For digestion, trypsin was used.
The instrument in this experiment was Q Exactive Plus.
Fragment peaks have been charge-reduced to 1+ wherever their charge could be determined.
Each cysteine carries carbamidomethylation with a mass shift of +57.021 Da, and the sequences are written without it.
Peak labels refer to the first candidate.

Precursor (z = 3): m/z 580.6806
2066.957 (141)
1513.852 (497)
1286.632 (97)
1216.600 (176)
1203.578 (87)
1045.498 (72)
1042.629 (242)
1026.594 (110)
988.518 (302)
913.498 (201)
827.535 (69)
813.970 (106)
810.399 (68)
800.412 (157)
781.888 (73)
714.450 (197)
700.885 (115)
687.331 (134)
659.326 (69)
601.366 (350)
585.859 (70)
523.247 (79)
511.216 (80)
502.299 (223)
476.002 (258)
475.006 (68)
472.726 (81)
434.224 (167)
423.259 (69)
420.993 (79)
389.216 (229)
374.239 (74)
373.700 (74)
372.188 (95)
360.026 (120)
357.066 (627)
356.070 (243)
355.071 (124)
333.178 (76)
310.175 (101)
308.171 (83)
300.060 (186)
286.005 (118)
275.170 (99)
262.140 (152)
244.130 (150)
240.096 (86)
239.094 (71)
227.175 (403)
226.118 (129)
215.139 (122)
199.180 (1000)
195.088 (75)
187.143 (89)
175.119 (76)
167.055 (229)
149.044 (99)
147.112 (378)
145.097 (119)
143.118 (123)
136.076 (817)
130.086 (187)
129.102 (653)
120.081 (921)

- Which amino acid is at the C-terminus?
  Lysine (K).

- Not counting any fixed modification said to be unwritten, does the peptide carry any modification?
  No, none to report.

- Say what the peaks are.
  129.102: y1-H2O
130.086: y1-NH3
147.112: y1
199.180: a2
227.175: b2
275.170: y2
372.188: y3-NH3
389.216: y3
502.299: y4
585.859: y10^2
601.366: y5
700.885: y12^2
714.450: y6
813.970: y14^2
827.535: y7
913.498: b8
1026.594: b9
1042.629: y9
1513.852: y13

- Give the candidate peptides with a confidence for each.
  ILLDDKSQLIVINQK
How sure: very strong, 99%
Not ruled out: none

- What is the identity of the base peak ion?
  The peak at m/z 199.180 is the ion a2, which here means the first 2 residues (IL), charge 1+, minus CO.

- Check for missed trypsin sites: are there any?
  1 (after K6).

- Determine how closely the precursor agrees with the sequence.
  The expected m/z is 580.6804, making the error +0.4 ppm.

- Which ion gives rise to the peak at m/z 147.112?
  m/z 147.112, ion y1, the last residue (K), charge 1+.